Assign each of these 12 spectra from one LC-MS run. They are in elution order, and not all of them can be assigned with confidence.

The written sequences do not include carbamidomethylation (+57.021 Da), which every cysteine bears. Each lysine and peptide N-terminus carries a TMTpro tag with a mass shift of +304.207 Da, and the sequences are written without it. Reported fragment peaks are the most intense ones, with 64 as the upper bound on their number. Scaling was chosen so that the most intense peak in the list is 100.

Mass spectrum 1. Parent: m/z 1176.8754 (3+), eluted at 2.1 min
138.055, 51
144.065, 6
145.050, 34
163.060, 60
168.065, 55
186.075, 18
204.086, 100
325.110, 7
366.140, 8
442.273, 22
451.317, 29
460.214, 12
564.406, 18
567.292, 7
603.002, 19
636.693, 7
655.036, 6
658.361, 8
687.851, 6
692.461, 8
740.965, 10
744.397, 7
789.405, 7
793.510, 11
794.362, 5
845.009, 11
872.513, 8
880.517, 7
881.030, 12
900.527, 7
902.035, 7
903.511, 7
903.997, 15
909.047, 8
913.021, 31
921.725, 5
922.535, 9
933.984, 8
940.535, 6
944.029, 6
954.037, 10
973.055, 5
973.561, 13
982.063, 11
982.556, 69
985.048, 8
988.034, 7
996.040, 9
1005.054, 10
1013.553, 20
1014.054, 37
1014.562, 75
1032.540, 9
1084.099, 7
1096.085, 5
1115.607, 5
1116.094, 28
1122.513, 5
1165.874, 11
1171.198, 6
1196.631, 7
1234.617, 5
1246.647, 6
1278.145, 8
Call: HTNM(+15.99)N(+1702.58)LTQLK via the M+2 peak
How sure: 0.90
Next best: none
Modifications: oxidation on M4 and an N-glycan of composition HexNAc2Hex8 on N5 | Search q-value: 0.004
Peak assignments: HexNAc (204.086) | Y1(2+) 13C (1014.562) | HexNAc-2H2O (168.065) | HexNAc fragment (138.055) | Y1(2+) (1014.054) | y_1 (451.317) | b_1 (442.273) | HexNAc-H2O (186.075) | y_2 (564.406) | y_4 (793.510) | y_3 (692.461) | HexHexNAc (366.140) | Y3(2+) (1196.631) | HexNAc fragment (144.065)

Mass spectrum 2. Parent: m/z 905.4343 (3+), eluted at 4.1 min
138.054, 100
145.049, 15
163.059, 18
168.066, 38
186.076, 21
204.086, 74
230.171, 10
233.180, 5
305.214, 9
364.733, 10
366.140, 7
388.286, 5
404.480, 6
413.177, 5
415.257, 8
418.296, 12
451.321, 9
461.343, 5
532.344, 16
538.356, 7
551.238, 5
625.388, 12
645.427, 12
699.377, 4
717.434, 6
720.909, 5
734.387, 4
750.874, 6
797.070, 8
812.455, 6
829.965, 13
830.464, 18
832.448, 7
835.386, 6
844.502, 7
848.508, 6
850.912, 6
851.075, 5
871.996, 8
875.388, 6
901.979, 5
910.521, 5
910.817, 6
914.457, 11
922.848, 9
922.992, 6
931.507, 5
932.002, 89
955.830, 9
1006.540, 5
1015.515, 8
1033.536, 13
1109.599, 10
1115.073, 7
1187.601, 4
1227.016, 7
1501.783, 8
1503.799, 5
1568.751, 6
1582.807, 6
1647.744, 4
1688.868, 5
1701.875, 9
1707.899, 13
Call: LN(+1054.37)ITCESSK
How sure: 0.90
Next best: none
Modifications: an N-glycan of composition HexNAc2Hex4 on N2 | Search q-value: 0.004
Peak assignments: HexNAc fragment (138.054) | Y1(2+) (932.002) | HexNAc (204.086) | HexNAc-2H2O (168.066) | HexNAc-H2O (186.076) | Y0(2+) (830.464) | b_2 (532.344) | Y2(2+) (1033.536) | b_1 (418.296) | b_3 (645.427) | y_3 (625.388) | y_5 (914.457) | tag ion (305.214) | y_1 (451.321) | y_6 (1015.515) | HexHexNAc (366.140) | y_2 (538.356)

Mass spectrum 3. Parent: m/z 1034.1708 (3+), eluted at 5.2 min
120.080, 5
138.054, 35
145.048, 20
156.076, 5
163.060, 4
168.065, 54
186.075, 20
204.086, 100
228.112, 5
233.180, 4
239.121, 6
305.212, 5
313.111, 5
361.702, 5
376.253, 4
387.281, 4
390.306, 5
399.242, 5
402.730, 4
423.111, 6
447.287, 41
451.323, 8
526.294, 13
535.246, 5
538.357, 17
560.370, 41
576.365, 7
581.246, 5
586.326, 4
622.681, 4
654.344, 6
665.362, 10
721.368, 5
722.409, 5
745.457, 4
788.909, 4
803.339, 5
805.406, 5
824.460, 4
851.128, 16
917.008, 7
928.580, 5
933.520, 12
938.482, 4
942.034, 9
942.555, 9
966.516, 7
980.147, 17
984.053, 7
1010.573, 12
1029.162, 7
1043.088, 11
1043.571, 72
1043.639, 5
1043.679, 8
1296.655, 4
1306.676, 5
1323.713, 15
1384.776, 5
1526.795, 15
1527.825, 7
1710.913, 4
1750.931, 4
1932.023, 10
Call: AAIPSALDTN(+1216.42)SSK via the M+1 peak
How sure: 0.90
Next best: none
Modifications: an N-glycan of composition HexNAc2Hex5 on N10 | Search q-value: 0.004
Peak assignments: HexNAc (204.086) | Y1(2+) (1043.571) | HexNAc-2H2O (168.065) | b_2 (447.287) | b_3 (560.370) | HexNAc fragment (138.054) | HexNAc-H2O (186.075) | y_2 (538.357) | y_10 (1323.713) | y_7-NH3(2+) (526.294) | Y0(2+) (942.034) | y_1 (451.323) | y_4-NH3(2+) (361.702) | tag ion (305.212) | y_4-NH3 (722.409) | y_10-NH3 (1306.676) | b_7 (928.580) | b_1 (376.253) | y_6-NH3 (938.482)

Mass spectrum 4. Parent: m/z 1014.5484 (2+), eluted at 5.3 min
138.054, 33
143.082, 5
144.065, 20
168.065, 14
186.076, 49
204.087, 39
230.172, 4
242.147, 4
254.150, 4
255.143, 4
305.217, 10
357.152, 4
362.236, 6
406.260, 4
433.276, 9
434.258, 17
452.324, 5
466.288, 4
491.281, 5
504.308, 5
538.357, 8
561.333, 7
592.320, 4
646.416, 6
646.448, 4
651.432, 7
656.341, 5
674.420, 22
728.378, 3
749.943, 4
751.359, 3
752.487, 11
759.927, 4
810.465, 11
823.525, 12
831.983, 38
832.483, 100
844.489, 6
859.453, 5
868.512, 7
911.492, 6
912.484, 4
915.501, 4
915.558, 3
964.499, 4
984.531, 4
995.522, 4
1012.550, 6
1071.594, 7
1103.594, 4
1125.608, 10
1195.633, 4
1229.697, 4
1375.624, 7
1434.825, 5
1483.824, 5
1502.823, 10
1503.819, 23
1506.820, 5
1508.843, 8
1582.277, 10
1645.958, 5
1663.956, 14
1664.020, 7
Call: ETTFGATLSK with O-linked sugar of composition HexNAc1Hex1 (+365.132 Da) (unlocalised)
How sure: 0.90
Next best: none
Peak assignments: HexNAc-H2O (186.076) | HexNAc (204.087) | Y0(2+) (831.983) | HexNAc fragment (138.054) | HexNAc fragment (144.065) | b_1 (434.258) | HexNAc-2H2O (168.065) | y_5 (823.525) | y_4 (752.487) | tag ion (305.217) | b_8 (1125.608) | y_2 (538.357) | y_3 (651.432) | b_6 (911.492) | y_9 (1229.697) | a_1 (406.260)

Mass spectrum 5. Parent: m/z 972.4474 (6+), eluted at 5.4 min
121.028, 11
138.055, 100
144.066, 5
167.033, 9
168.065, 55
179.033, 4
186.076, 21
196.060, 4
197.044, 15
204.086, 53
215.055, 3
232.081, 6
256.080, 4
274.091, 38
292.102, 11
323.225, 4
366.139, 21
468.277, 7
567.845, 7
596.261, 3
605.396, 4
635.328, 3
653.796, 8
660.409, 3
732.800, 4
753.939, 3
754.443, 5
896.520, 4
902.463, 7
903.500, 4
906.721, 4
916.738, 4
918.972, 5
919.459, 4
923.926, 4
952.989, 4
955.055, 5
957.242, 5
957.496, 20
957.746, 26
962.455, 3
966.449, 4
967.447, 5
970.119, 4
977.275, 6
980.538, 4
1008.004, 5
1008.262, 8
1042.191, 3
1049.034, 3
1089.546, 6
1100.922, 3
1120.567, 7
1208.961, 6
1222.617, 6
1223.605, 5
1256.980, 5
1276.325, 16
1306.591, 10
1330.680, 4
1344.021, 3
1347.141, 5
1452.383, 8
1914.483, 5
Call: not identified

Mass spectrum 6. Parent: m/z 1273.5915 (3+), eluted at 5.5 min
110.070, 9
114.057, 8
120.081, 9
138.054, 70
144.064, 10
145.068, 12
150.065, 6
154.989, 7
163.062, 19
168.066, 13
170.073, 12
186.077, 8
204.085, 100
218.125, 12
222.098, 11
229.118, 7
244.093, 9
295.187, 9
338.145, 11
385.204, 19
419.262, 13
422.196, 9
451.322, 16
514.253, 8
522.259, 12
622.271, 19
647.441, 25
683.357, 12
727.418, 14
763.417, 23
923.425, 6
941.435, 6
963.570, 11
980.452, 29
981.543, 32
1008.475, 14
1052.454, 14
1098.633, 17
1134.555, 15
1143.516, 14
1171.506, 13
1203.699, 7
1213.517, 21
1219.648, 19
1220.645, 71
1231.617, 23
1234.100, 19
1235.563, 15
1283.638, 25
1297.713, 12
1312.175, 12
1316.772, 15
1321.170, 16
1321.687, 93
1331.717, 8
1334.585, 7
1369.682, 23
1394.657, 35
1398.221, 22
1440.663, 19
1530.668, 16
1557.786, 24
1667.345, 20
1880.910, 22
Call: N(+1378.48)CSAACPGLQLSNNPVK via the M+2 peak
How sure: 0.90
Next best: none
Modifications: an N-glycan of composition HexNAc2Hex6 on N1 | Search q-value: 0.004
Peak assignments: HexNAc (204.085) | HexNAc fragment (138.054) | y_3 (647.441) | Y0(2+) (1219.648) | Y1(2+) (1321.170) | y_1 (451.322) | y_9 (1316.772) | b_9 (1235.563) | y_11-NH3(2+) (727.418) | HexNAc-2H2O (168.066) | b_1 (419.262) | HexNAc fragment (144.064) | HexNAc-H2O (186.077) | y_8 (1203.699)

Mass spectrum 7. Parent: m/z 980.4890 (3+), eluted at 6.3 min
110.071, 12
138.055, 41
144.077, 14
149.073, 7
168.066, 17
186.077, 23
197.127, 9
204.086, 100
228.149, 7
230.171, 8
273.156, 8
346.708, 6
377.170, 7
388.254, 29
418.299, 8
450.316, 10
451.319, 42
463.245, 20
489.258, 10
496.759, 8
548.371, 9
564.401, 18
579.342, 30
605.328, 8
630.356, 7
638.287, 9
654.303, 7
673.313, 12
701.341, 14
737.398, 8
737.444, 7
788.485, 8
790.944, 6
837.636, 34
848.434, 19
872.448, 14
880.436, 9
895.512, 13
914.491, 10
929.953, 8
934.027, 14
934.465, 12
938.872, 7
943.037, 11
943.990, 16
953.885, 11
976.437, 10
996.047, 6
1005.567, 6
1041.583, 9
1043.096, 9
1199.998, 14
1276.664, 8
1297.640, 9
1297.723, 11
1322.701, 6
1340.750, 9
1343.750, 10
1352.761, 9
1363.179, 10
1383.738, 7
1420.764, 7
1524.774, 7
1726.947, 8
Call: ITSN(+1054.37)ATSDLNIK
How sure: 0.90
Next best: none
Modifications: an N-glycan of composition HexNAc2Hex4 on N4 | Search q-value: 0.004
Peak assignments: HexNAc (204.086) | y_1 (451.319) | HexNAc fragment (138.055) | HexNAc-H2O (186.077) | y_2 (564.401) | HexNAc-2H2O (168.066) | Y4(3+) (872.448) | Y0(2+) (943.037) | b_1 (418.299)

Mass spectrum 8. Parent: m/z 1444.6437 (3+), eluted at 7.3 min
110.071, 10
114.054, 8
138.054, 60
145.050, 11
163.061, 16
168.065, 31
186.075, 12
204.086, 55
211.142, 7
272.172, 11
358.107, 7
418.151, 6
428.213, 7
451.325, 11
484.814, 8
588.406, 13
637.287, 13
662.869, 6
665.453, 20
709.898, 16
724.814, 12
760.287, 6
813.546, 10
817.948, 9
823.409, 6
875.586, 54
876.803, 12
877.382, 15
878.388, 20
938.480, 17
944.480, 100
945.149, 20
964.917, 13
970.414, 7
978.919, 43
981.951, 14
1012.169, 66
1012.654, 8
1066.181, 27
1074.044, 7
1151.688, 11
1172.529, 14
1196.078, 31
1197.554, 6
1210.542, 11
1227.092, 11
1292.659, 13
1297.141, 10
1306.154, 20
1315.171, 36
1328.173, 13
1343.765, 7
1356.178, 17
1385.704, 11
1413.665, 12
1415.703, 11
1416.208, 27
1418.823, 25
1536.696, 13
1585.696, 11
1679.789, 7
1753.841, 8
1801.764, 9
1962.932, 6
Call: CNMIN(+1702.58)GTDGDSFHPLITK via the M+1 peak
How sure: 0.90
Next best: none
Modifications: an N-glycan of composition HexNAc2Hex8 on N5 | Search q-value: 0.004
Peak assignments: Y1(3+) (944.480) | Y2(3+) (1012.169) | HexNAc fragment (138.054) | HexNAc (204.086) | y_5 (875.586) | HexNAc-2H2O (168.065) | Y1(2+) (1416.208) | Y3(3+) (1066.181) | y_10 (1418.823) | y_3 (665.453) | y_10(2+) (709.898) | b_13(2+) (877.382) | HexNAc-H2O (186.075) | Y0(3+) (876.803) | y_1 (451.325) | b_8 (1210.542) | Imm-H (110.071) | y_12(2+) (817.948) | y_6 (1012.654) | int PL (211.142) | y_9-H2O (1343.765) | y_17-NH3(2+) (1074.044) | Y4(2+) (1679.789) | b_4 (823.409)

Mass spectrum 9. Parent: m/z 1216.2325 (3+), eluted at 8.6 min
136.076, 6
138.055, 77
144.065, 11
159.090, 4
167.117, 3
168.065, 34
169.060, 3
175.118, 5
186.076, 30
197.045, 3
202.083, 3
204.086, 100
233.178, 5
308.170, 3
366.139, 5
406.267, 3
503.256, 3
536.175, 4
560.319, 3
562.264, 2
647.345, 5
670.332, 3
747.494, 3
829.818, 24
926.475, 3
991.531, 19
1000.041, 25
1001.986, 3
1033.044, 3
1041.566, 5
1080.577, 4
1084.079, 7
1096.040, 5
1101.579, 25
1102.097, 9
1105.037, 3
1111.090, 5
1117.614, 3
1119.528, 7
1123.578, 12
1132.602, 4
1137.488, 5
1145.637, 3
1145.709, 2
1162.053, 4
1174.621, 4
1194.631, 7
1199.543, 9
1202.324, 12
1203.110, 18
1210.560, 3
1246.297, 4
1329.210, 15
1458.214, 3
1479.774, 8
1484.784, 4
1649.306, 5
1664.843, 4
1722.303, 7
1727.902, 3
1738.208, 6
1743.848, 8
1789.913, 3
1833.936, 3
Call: LNLSENYTLSISNAR and an N-glycan of composition HexNAc5Hex3Fuc1 (+1647.613 Da), position not fixed by the fragments
How sure: 0.90
Next best: none
Peak assignments: HexNAc (204.086) | HexNAc fragment (138.055) | HexNAc-2H2O (168.065) | HexNAc-H2O (186.076) | Y0(2+) (1000.041) | Y1(2+) (1101.579) | Y2(2+) (1203.110) | HexNAc fragment (144.065) | Imm-Y (136.076) | y_6 (647.345) | HexHexNAc (366.139) | y_1 (175.118) | Y1+Fuc(2+) (1174.621) | y_5 (560.319) | int SN (202.083)

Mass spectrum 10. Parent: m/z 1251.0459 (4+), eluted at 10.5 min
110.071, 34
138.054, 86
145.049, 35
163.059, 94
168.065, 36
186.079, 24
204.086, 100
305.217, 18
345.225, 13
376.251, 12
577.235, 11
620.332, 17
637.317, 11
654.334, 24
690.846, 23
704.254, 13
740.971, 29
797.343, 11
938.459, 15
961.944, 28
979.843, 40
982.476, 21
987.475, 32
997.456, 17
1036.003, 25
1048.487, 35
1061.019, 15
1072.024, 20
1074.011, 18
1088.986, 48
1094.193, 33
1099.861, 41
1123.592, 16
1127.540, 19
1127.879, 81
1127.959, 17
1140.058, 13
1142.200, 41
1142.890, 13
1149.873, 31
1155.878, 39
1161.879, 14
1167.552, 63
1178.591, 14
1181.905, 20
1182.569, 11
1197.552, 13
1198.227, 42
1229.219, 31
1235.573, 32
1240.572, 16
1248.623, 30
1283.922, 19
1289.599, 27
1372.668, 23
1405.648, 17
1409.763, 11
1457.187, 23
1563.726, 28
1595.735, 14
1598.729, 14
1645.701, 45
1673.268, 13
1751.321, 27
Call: unknown

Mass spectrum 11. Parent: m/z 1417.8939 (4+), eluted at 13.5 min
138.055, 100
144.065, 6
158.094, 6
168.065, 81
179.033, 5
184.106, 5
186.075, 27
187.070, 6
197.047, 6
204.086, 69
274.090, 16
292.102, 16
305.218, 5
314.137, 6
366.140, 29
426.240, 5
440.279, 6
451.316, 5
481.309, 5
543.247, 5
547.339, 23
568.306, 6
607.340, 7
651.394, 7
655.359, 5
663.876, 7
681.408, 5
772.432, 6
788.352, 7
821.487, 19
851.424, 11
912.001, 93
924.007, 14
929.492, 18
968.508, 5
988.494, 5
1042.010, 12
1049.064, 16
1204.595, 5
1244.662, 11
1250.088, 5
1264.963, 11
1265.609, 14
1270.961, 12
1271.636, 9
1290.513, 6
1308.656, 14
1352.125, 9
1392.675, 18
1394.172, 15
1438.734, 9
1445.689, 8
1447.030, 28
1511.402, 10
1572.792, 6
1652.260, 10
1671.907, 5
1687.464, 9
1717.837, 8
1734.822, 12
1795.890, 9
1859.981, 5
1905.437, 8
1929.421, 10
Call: ELPGVCNETMMALWEECKPCLK, glycosylated (about 2061 Da of glycan, composition uncertain)
How sure: 0.90
Next best: none
Peak assignments: HexNAc fragment (138.055) | HexNAc-2H2O (168.065) | HexNAc (204.086) | HexHexNAc (366.140) | HexNAc-H2O (186.075) | b_2 (547.339) | y_4 (821.487) | Y3(3+) (1392.675) | y_9(2+) (929.492) | b_18(2+) (1394.172) | Y1(3+) (1270.961) | int EECK (851.424) | y_18-NH3(2+) (1445.689) | HexNAc fragment (144.065) | y_8 (1671.907) | y_1 (451.316)

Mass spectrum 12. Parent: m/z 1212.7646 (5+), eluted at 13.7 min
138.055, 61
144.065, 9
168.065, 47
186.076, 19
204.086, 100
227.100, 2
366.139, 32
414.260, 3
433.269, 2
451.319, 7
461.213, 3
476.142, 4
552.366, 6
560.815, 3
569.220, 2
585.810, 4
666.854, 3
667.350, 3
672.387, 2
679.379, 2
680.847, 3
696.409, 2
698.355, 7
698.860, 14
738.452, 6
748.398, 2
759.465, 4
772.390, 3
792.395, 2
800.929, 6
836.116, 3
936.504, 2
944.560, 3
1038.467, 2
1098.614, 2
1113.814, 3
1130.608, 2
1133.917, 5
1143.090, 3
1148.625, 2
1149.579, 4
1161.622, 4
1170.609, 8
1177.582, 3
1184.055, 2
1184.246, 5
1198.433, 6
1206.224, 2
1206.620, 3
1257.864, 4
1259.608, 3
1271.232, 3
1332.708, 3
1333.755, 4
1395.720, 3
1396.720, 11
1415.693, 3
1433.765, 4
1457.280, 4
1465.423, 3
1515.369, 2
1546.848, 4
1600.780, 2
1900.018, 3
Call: unassigned

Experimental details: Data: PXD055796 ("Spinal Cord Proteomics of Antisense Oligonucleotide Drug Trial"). The sample material stems from Homo sapiens. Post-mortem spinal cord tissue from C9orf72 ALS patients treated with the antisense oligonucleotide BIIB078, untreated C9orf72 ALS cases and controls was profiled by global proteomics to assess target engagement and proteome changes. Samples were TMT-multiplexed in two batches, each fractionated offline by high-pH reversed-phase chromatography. Sample details: run type: fraction series; material: spinal cord tissue; extract: high-pH reversed-phase peptide fraction; fraction: 87. Protease for the digest: trypsin. Measured on Orbitrap Astral (HCD).